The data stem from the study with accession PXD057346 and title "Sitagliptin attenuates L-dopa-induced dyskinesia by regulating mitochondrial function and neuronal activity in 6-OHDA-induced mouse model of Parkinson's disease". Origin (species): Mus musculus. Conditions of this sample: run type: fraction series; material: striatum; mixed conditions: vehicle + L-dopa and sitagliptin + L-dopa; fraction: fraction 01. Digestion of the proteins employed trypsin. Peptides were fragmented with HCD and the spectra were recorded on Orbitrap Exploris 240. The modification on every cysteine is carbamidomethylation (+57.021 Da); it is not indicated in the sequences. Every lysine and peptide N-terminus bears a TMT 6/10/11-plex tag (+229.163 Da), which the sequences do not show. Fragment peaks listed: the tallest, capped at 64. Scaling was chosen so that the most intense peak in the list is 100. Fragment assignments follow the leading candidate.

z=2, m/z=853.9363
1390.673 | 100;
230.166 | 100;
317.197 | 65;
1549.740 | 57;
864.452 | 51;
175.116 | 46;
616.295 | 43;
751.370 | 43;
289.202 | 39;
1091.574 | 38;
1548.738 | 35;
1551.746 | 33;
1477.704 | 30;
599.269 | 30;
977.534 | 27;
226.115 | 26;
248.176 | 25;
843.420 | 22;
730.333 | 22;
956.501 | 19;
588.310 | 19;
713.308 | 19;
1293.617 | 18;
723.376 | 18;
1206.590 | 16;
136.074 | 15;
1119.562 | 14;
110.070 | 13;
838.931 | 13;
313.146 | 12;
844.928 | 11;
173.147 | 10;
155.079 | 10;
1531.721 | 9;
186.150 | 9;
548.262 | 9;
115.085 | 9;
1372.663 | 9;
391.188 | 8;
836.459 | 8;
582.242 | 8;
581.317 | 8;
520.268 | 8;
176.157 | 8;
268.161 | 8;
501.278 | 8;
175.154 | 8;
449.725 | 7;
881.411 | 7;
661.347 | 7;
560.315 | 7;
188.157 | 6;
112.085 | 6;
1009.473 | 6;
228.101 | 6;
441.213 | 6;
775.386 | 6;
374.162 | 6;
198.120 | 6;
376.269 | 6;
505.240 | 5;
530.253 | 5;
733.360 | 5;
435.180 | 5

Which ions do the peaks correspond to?
mz,ion
175.116,y(1) +R
391.188,y(3) +SE
616.295,y(5) +PQ
730.333,y(6) +N
843.420,y(7) +L
956.501,y(8) +L
1119.562,y(9) +Y
1206.590,y(10) +S
1293.617,y(11) +S
1390.673,y(12) +P
317.197,b(1) +S
501.278,b(3) +PS
588.310,b(4) +S
751.370,b(5) +Y
864.452,b(6) +L
977.534,b(7) +L
1091.574,b(8) +N
374.162,y(3)-NH3
599.269,y(5)-NH3
713.308,y(6)-NH3
1372.663,y(12)-H2O
733.360,b(5)-H2O
289.202,a(1)
560.315,a(4)
723.376,a(5)
836.459,a(6)
844.928,precursor-H2O²⁺
198.120,internal-PQ-CO
226.115,internal-PQ
313.146,internal-PQS
435.180,internal-PSSY
548.262,internal-PSSYL
661.347,internal-PSSYLL
112.085,Imm-R-NH3
136.074,Imm-Y
230.166,tag ion

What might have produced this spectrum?
SPSSYLLNPQSER (firm)

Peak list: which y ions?
y1, y3, y5, y6, y7, y8, y9, y10, y11 and y12.